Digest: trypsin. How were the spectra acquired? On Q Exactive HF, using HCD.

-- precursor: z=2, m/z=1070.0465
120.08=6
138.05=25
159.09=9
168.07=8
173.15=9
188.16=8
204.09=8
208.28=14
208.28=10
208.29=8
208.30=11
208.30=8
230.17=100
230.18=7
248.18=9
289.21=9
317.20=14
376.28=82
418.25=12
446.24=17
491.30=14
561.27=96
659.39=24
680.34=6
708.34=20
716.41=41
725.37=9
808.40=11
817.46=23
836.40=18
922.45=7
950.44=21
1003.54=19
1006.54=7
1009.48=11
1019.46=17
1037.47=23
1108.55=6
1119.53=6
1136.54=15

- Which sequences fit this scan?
  (+229.16)-SEDFQNSVWTGPADK(+229.16) 99%

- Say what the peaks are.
  * 120.08 = Imm-F
* 159.09 = Imm-W
* 230.17 = intact tag
* 289.21 = a1
* 317.20 = b1
* 376.28 = y1
* 418.25 = a2
* 446.24 = b2
* 491.30 = y2
* 561.27 = b3
* 659.39 = y4
* 680.34 = a4
* 708.34 = b4
* 716.41 = y5
* 808.40 = a5
* 817.46 = y6
* 836.40 = b5
* 922.45 = a6
* 950.44 = b6
* 1003.54 = y7
* 1009.48 = a7
* 1019.46 = b7-H2O
* 1037.47 = b7
* 1108.55 = a8
* 1136.54 = b8

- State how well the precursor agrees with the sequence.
  Theory gives m/z 1070.0416; the error is then +4.6 ppm.

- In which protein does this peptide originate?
  Elongation factor-like GTPase 1 (EFL1, Q7Z2Z2), residues 840 to 854.

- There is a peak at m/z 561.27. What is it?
  The signal at m/z 561.27 corresponds to b3, namely the first 3 residues (SED), charge 1+.